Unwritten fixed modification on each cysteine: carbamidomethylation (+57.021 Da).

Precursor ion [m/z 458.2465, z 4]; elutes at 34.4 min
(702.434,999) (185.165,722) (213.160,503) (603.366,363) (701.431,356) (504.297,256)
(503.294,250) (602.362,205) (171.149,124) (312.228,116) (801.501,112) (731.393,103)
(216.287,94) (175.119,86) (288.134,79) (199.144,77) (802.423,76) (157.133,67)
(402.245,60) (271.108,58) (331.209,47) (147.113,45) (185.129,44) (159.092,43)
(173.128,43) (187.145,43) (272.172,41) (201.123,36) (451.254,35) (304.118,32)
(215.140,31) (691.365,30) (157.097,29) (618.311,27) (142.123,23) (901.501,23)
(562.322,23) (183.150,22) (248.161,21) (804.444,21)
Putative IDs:
#1 GATGVNQSLTPIEHHLR: probable
Elemental formula: C78H128N26O25; Calculated monoisotopic mass: 1828.9544 Da; Error: +1.4 ppm; Intensity explained: 4%; Bonds covered: 5 of 16; From protein: Hexosaminidase D (HEXD, A6QNR0); Species: Bos taurus; Measured neutral mass: 1828.957 Da
Marked peaks: 175.119 y1 | 451.254 y7 2+ | 691.365 y5 | 901.501 y7 | 562.322 y4 | 804.444 y6

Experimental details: Sample species: Bos taurus. Conditions of this sample: material: anterior pituitary; time: 21 weeks of age. Proteins were digested with trypsin. Acquisition details: instrument Q Exactive HF, fragmentation HCD.